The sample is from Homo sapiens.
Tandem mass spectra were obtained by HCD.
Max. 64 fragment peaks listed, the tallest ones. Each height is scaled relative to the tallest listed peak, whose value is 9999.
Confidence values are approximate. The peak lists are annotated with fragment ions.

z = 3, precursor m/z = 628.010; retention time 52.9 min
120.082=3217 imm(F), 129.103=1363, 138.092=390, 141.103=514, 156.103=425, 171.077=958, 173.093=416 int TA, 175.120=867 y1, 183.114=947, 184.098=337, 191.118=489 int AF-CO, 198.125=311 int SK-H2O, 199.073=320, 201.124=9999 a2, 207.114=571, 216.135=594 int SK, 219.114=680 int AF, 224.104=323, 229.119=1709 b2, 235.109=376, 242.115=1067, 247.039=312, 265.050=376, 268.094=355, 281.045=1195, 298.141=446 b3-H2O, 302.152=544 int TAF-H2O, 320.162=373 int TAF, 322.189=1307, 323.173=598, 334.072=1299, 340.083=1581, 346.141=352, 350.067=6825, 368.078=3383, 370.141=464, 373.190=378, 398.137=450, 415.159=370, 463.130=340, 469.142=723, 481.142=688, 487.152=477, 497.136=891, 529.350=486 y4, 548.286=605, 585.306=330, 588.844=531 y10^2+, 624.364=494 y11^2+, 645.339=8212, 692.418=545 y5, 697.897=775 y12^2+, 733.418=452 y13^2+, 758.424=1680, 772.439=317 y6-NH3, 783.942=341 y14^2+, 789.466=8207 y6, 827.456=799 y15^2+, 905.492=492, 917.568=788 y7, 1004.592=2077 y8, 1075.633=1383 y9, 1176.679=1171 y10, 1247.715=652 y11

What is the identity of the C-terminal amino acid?
Arginine [R].

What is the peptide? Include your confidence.
DLSTAFATASKPYLQLR (prob. 99%)

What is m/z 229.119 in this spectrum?
Ion b2 is the peak at m/z 229.119: the first 2 residues (DL), charge 1+.

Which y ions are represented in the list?
y1, y4, y5, y6, y7, y8, y9, y10, y11, y12, y13, y14 and y15.

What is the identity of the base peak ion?
m/z 201.124 is identified as a2, representing the first 2 residues (DL), charge 1+, minus CO.